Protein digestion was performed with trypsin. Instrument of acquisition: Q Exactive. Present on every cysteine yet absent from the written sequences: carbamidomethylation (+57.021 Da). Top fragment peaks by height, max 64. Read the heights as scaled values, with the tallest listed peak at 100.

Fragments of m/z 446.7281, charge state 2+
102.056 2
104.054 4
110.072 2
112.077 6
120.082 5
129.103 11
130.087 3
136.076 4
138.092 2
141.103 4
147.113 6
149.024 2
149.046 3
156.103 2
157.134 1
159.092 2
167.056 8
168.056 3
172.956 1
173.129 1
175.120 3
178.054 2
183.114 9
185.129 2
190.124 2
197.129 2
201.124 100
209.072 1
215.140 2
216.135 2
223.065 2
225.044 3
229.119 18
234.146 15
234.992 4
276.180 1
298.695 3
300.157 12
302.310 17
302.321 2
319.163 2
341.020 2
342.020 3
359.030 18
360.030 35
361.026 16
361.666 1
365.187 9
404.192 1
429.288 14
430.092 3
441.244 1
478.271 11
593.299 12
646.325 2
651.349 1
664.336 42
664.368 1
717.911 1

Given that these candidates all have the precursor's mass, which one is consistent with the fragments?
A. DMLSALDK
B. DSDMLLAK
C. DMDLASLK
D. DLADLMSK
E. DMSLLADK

Option: D; peptide: DLADLMSK. b and y ions matched: 1 for A, 1 for B, 1 for C, 8 for D and 1 for E.

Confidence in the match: very high, 99%
Peak labels:
imm M 104.054
y1-18 129.103
y1-17 130.087
y1 147.113
int LA-28 157.134
int LA 185.129
a2 201.124
y2-18 216.135
b2 229.119
y2 234.146
b3 300.157
y3 365.187
y4 478.271
y5 593.299
y6-18 646.325
y6 664.336